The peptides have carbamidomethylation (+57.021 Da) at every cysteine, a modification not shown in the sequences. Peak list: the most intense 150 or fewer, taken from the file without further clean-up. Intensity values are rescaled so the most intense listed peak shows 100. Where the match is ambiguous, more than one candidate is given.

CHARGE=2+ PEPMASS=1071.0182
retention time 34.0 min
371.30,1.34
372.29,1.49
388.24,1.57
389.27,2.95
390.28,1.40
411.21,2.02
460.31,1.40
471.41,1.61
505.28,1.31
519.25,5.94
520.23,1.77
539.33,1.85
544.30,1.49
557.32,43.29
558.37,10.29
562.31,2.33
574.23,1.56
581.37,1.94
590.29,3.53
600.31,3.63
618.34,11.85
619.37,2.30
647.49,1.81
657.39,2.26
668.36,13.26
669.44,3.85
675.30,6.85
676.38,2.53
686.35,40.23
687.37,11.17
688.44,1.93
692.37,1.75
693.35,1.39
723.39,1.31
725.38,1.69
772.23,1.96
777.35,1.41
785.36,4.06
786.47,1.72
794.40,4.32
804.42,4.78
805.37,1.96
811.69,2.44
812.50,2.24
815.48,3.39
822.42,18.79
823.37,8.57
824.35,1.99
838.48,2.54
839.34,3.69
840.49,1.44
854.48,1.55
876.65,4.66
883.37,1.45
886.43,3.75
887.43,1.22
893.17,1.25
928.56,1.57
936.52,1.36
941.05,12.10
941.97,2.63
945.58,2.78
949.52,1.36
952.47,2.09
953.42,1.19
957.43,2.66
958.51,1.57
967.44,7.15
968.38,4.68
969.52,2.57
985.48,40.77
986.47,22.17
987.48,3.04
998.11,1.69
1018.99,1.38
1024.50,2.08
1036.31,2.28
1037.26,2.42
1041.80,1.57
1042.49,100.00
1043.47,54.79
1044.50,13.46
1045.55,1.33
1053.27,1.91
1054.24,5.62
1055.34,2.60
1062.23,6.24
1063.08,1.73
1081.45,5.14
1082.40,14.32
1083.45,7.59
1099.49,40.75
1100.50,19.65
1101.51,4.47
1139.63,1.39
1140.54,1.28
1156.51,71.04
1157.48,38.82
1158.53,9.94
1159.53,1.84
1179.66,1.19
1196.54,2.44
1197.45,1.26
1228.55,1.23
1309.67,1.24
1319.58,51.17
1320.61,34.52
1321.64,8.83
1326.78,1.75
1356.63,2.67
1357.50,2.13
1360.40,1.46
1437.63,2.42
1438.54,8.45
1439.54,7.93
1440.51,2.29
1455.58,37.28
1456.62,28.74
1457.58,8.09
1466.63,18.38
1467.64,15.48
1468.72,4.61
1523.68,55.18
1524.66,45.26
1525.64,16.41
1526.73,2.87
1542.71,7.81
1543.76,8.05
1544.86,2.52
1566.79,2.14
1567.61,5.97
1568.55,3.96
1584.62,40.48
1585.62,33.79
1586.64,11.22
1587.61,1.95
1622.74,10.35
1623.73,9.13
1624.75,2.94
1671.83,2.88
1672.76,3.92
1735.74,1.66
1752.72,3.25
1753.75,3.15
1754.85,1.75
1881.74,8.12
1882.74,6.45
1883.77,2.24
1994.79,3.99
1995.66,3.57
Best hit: FIEEVGFYNPCVEPAELK
Estimated confidence: near certain
Other candidates: nothing close
Mods: only the fixed ones | Monoisotopic mass: 2140.0187 Da | Error: +1.5 ppm | Explained intensity: 82% | Cleavages seen: 14 of 17 | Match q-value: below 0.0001 | Source protein: Small ribosomal subunit protein bS16 (rpsP, A0AAC9W423) | Location: 33-50 | Stretches of unproven order: F1-I2, P14-A15
What each peak is: 389.27 -> y3 | 519.25 -> b4 | 520.23 -> b4 13C | 557.32 -> y5 | 558.37 -> y5 13C | 590.29 -> a5 | 600.31 -> b5-H2O | 618.34 -> b5 | 619.37 -> b5 13C | 657.39 -> b6-H2O | 668.36 -> y6-H2O | 669.44 -> y6-H2O 13C | 675.30 -> b6 | 676.38 -> b6 13C | 686.35 -> y6 | 687.37 -> y6 13C | 785.36 -> y7 | 786.47 -> y7 13C | 794.40 -> a7 | 804.42 -> b7-H2O | 805.37 -> b7-H2O 13C | 822.42 -> b7 | 823.37 -> b7 13C | 941.05 -> y16++ | 945.58 -> y8 | 957.43 -> a8 | 967.44 -> b8-H2O | 985.48 -> b8 | 986.47 -> b8 13C | 1024.50 -> y9-H2O | 1042.49 -> y9 | 1043.47 -> y9 13C | 1081.45 -> b9-H2O | 1082.40 -> b9-NH3 | 1083.45 -> b9-NH3 13C | 1099.49 -> b9 | 1100.50 -> b9 13C | 1156.51 -> y10 | 1157.48 -> y10 13C | 1196.54 -> b10 | 1197.45 -> b10 13C | 1319.58 -> y11 | 1320.61 -> y11 13C | 1356.63 -> b11 | 1357.50 -> b11 13C | 1437.63 -> b12-H2O | 1438.54 -> b12-NH3 | 1439.54 -> b12-NH3 13C | 1455.58 -> b12 | 1456.62 -> b12 13C | 1466.63 -> y12 | 1467.64 -> y12 13C | 1523.68 -> y13 | 1524.66 -> y13 13C | 1566.79 -> b13-H2O | 1567.61 -> b13-NH3 | 1568.55 -> b13-NH3 13C | 1584.62 -> b13 | 1585.62 -> b13 13C | 1622.74 -> y14 | 1623.73 -> y14 13C | 1752.72 -> b15 | 1753.75 -> b15 13C | 1881.74 -> b16 | 1882.74 -> b16 13C | 1994.79 -> b17 | 1995.66 -> b17 13C

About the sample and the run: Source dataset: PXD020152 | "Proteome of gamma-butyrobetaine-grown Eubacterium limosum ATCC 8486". organism=Eubacterium limosum. The sample: strain: ATCC 8486; genome: CP019962.1; material: cells; treatment: gamma-butyrobetaine as growth substrate; dose: 50 mM; medium: defined anaerobic low salt medium. Protease: trypsin. MS instrument: Orbitrap Fusion. Fragment m/z values are accurate only to about 0.5.